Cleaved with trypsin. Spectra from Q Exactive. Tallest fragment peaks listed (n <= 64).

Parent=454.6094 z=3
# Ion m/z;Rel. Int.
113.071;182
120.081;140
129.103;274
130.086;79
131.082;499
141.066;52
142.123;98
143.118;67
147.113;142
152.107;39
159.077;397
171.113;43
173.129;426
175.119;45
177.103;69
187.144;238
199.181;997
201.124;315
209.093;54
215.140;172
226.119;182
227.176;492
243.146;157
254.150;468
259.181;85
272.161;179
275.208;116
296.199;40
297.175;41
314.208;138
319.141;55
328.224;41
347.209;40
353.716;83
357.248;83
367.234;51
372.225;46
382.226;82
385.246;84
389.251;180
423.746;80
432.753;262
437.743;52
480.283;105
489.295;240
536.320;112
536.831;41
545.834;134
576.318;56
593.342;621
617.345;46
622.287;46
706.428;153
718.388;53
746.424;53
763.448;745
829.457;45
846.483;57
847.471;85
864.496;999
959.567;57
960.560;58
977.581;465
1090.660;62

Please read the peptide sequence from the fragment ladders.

Given a precursor m/z of 454.6094 and a charge of 3+, the neutral mass equals 1360.806 Da.

From the C-terminus, the y series, with water plus one proton (19.018) as its origin:
y1 147.113: +128.095 = K
y2 275.208: +128.095 = K
y3 389.251: +114.043 = N
y4 536.320: +147.069 = F
y5 593.342: +57.022 = G
y6 706.428: +113.086 = L/I
y7 763.448: +57.020 = G
y8 864.496: +101.048 = T
y9 977.581: +113.085 = L/I
y10 1090.660: +113.079 = L/I
What is left from the last y ion to MH+: 271.15 = residues left unassigned

The b ions, taken from the N-terminus, build up from a proton (1.007):
b2 159.077: +158.070 = a mass that would fit A + S, or G + T
b3 272.161: +113.084 = L/I
b4 385.246: +113.085 = L/I

That gives [gap 158.070]LLLTGLGFNKK; these steps do not settle the rest. I and L are not distinguished.

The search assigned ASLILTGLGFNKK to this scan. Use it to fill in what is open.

AS accounts for the 158.070 gap (calc. 158.069).
The whole peptide comes to 1360.808 Da, against 1360.806 measured.

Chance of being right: 0.99
Marked peaks: 120.081 -> immonium F, 129.103 -> y1-H2O, 130.086 -> y1-NH3, 131.082 -> a2, 141.066 -> b2-H2O, 143.118 -> internal GL-CO, 147.113 -> y1, 159.077 -> b2, 171.113 -> internal GL, 173.129 -> internal SL-CO, 187.144 -> internal LT-CO, 199.181 -> internal LI-CO, 201.124 -> internal SL, 215.140 -> internal LT, 227.176 -> internal LI, 243.146 -> internal NK, 254.150 -> b3-H2O, 272.161 -> b3, 275.208 -> y2, 296.199 -> internal SLI-H2O, 297.175 -> y5 2+, 314.208 -> internal SLI, 319.141 -> internal GFN, 328.224 -> internal ILT, 353.716 -> y6 2+, 357.248 -> a4, 367.234 -> b4-H2O, 372.225 -> y3-NH3, 382.226 -> y7 2+, 385.246 -> b4, 389.251 -> y3, 423.746 -> y8-H2O 2+, 432.753 -> y8 2+, 480.283 -> y9-H2O 2+, 489.295 -> y9 2+, 536.320 -> y4, 536.831 -> y10-H2O 2+, 545.834 -> y10 2+, 576.318 -> y5-NH3, 593.342 -> y5, 706.428 -> y6, 746.424 -> y7-NH3, 763.448 -> y7, 846.483 -> y8-H2O, 847.471 -> y8-NH3, 864.496 -> y8, 959.567 -> y9-H2O, 960.560 -> y9-NH3, 977.581 -> y9, 1090.660 -> y10